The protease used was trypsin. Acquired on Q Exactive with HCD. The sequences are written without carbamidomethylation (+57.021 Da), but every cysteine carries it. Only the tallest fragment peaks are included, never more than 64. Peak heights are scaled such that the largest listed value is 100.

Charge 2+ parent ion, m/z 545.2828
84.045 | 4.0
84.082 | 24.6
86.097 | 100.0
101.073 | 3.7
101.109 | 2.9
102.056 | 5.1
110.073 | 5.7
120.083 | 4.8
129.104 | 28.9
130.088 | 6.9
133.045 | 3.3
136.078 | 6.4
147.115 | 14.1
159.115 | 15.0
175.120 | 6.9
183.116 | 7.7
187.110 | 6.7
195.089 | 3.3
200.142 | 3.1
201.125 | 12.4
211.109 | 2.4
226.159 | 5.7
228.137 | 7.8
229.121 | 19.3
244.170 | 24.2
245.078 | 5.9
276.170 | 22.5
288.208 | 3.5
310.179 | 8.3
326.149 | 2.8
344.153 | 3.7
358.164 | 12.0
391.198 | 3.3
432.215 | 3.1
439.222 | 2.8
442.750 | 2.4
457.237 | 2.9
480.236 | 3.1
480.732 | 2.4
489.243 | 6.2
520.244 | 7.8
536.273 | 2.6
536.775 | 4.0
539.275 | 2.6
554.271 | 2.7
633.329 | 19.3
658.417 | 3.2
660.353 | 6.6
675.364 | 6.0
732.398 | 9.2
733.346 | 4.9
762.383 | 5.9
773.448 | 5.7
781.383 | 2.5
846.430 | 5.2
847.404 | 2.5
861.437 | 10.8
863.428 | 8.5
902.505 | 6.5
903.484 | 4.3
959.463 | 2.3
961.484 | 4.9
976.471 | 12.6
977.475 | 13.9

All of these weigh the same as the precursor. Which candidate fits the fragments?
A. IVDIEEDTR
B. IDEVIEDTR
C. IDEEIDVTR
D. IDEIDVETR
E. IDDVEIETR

B, sequence IDEVIEDTR.

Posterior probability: 99%
Fragment matches: 86.097 [imm(L/I)], 276.170 [y2+], 229.121 [b2+], 633.329 [y5+], 977.475 [y8+ isotope], 976.471 [y8+], 201.125 [a2+], 358.164 [b3+], 861.437 [y7+], 732.398 [y6+], 520.244 [y4+], 175.120 [y1+], 245.078 [internal DE], 102.056 [imm(E)], 84.045 [imm(E-H2O)], 391.198 [y3+], 457.237 [b4+], 439.222 [b4-H2O+], 536.273 [precursor-H2O++], 211.109 [b2-H2O+]